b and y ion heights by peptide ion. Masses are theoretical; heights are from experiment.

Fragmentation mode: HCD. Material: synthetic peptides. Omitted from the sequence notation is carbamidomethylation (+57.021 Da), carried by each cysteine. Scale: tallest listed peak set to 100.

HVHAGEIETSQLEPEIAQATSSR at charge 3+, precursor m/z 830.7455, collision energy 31
175.119 3 <y1>
237.135 4 <b2>
262.151 1 <y2>
316.151 3 <b6(2+)>
349.183 3 <y3>
372.693 4 <b7(2+)>
374.194 2 <b3>
417.227 1 <y8(2+)>
437.214 15 <b8(2+)>
445.231 3 <b4>
450.231 6 <y4>
487.738 14 <b9(2+)>
502.252 1 <b5>
521.268 13 <y5>
530.275 17 <y10(2+)>
595.283 19 <b11(2+)>
631.295 12 <b6>
649.326 13 <y6>
651.826 11 <b12(2+)>
716.347 8 <b13(2+)>
720.363 25 <y7>
744.379 11 <b7>
829.394 2 <b15(2+)>
833.448 17 <y8>
873.421 15 <b8>
962.490 7 <y9>
974.469 6 <b9>
1059.543 100 <y10>
1188.585 18 <y11>
1189.560 18 <b11>
1301.670 8 <y12>
1302.644 10 <b12>
1429.728 1 <y13>
1431.686 10 <b13>

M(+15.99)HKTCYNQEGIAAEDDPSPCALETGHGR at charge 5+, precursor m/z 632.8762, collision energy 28
175.119 8 <y1>
232.140 8 <y2>
264.138 2 <y5(2+)>
285.102 6 <b2>
366.510 14 <y10(3+)>
369.199 4 <y3>
385.201 2 <y7(2+)>
395.521 2 <y11(3+)>
413.197 2 <b3>
420.720 2 <y8(2+)>
422.506 2 <b10(3+)>
426.221 9 <y4>
427.872 17 <y12(3+)>
460.201 3 <b11(3+)>
466.214 2 <y13(3+)>
476.194 3 <b7(2+)>
483.880 2 <b12(3+)>
500.735 7 <y9(2+)>
507.559 1 <b13(3+)>
514.244 2 <b4>
527.268 19 <y5>
540.224 8 <b8(2+)>
549.261 100 <y10(2+)>
571.250 3 <y16(3+)>
592.777 23 <y11(2+)>
604.745 7 <b9(2+)>
641.304 57 <y12(2+)>
656.311 23 <y6>
689.798 29 <b11(2+)>
698.817 12 <y13(2+)>
725.316 31 <b12(2+)>
756.331 10 <y14(2+)>
760.835 11 <b13(2+)>
769.395 12 <y7>
820.852 6 <y15(2+)>
825.356 2 <b14(2+)>
837.338 3 <b6>
840.432 18 <y8>
856.371 7 <y16(2+)>
882.869 3 <b15(2+)>
891.889 4 <y17(2+)>
931.391 4 <b25(3+)>
940.383 5 <b16(2+)>
1000.463 9 <y9>
1079.440 2 <b8>
1097.516 17 <y10>
1184.548 4 <y11>
1208.482 2 <b9>
1378.588 2 <b11>

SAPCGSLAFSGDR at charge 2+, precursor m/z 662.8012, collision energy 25
159.076 2 <b2>
175.119 2 <y1>
256.129 1 <b3>
347.167 1 <y3>
434.199 1 <y4>
535.240 1 <y10(2+)>
581.268 2 <y5>
583.767 100 <y11(2+)>
619.285 2 <y12(2+)>
652.305 4 <y6>
744.334 1 <b8>
765.389 2 <y7>
852.421 2 <y8>
909.442 7 <y9>
1069.473 3 <y10>
1166.526 4 <y11>

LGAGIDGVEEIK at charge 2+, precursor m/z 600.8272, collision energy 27
147.113 9 <y1>
171.113 36 <b2>
242.150 19 <b3>
260.197 11 <y2>
299.171 27 <b4>
389.239 4 <y3>
412.255 14 <b5>
451.745 4 <y8(2+)>
480.256 2 <y9(2+)>
515.774 16 <y10(2+)>
518.282 10 <y4>
527.282 7 <b6>
544.285 9 <y11(2+)>
584.304 1 <b7>
617.350 3 <y5>
674.372 32 <y6>
683.372 1 <b8>
789.399 100 <y7>
812.415 2 <b9>
902.483 17 <y8>
941.457 7 <b10>
959.504 51 <y9>
1030.542 22 <y10>
1054.542 3 <b11>
1087.563 39 <y11>

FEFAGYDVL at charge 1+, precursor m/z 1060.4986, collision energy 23
231.170 2 <y2>
277.118 8 <b2>
424.187 16 <b3>
495.224 13 <b4>
509.261 4 <y4>
552.245 16 <b5>
566.282 8 <y5>
637.319 17 <y6>
715.309 40 <b6>
784.388 24 <y7>
830.336 69 <b7>
929.404 100 <b8>

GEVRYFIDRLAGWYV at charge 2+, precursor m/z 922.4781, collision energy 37
187.071 18 <b2>
281.150 26 <y2>
442.241 22 <b4>
568.796 17 <b9(2+)>
689.367 17 <b12(2+)>
779.912 27 <y12(2+)>
829.446 100 <y13(2+)>
864.473 48 <y7>
865.457 27 <b7>
980.484 53 <b8>
1092.584 26 <y9>
1239.652 26 <y10>
1402.715 33 <y11>

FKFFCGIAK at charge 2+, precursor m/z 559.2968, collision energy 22
147.113 10 <y1>
218.150 11 <y2>
276.171 100 <b2>
331.234 1 <y3>
388.255 4 <y4>
421.715 1 <y7(2+)>
423.239 15 <b3>
450.725 1 <b7(2+)>
485.763 37 <y8(2+)>
548.286 8 <y5>
570.307 3 <b4>
695.354 20 <y6>
787.360 1 <b6>
842.423 89 <y7>
900.444 4 <b7>
971.481 5 <b8>

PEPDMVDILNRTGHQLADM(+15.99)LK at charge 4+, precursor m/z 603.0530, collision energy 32
147.113 26 <y1>
227.103 100 <b2>
260.197 8 <y2>
407.232 13 <y3>
522.259 7 <y4>
542.631 12 <y14(3+)>
580.974 7 <y15(3+)>
593.296 24 <y5>
657.677 6 <y17(3+)>
691.343 7 <b12(2+)>
696.019 7 <y18(3+)>
700.359 30 <y12(2+)>
706.380 19 <y6>
728.370 80 <y19(3+)>
756.901 37 <y13(2+)>
813.443 29 <y14(2+)>
834.439 8 <y7>
870.957 65 <y15(2+)>
920.491 25 <y16(2+)>
986.011 17 <y17(2+)>
1043.525 17 <y18(2+)>

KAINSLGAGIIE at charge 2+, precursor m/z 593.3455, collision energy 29
148.060 28 <y1>
200.139 1 <b2>
261.145 64 <y2>
313.223 3 <b3>
342.706 1 <b7(2+)>
374.229 1 <y3>
378.224 3 <b8(2+)>
406.735 9 <b9(2+)>
427.266 1 <b4>
431.250 1 <y4>
463.277 5 <b10(2+)>
514.298 1 <b5>
519.819 1 <b11(2+)>
559.309 2 <y6>
627.382 5 <b6>
672.393 1 <y7>
684.404 4 <b7>
755.441 7 <b8>
759.425 1 <y8>
812.462 53 <b9>
925.547 100 <b10>
1038.631 12 <b11>